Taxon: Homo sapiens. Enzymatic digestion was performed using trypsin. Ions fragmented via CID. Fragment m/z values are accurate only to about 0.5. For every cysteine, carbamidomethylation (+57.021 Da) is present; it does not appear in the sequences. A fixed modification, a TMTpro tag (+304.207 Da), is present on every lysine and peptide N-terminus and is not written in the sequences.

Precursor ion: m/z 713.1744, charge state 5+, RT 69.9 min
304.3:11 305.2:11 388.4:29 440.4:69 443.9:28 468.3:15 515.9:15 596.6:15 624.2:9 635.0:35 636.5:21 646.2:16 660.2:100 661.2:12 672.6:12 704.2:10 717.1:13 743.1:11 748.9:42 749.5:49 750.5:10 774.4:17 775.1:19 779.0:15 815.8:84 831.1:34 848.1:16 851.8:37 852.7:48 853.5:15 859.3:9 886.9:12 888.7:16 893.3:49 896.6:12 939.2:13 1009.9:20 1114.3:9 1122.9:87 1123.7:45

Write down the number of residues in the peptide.
25 residues long.

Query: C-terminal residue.
Arginine, symbol R.

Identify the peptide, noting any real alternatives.
YPALHKPENQDIDWGALEGETREER
Confidence in the match: high

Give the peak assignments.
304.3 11 y2
305.2 11 ?
388.4 29 ?
440.4 69 a1
443.9 28 b5 2+
468.3 15 b1
515.9 15 ?
596.6 15 ?
624.2 9 ?
635.0 35 ?
636.5 21 b3
646.2 16 ?
660.2 100 b6 2+
661.2 12 ?
672.6 12 ?
704.2 10 ?
717.1 13 y12 2+
743.1 11 ?
748.9 42 y19 3+
749.5 49 b4
750.5 10 b4 isotope
774.4 17 y13 2+
775.1 19 ?
779.0 15 ?
815.8 84 b16 3+
831.1 34 y14 2+
848.1 16 ?
851.8 37 ?
852.7 48 ?
853.5 15 ?
859.3 9 ?
886.9 12 ?
888.7 16 y15 2+
893.3 49 y20 3+
896.6 12 ?
939.2 13 ?
1009.9 20 y17 2+
1114.3 9 ?
1122.9 87 y19 2+
1123.7 45 ?

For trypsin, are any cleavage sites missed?
It contains 1, located after R22.

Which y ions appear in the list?
y2, y12, y13, y14, y15, y17, y19 and y20.

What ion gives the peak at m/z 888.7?
The peak at m/z 888.7 is assigned to y15 2+, which represents the last 15 residues (DIDWGALEGETREER), charge 2+.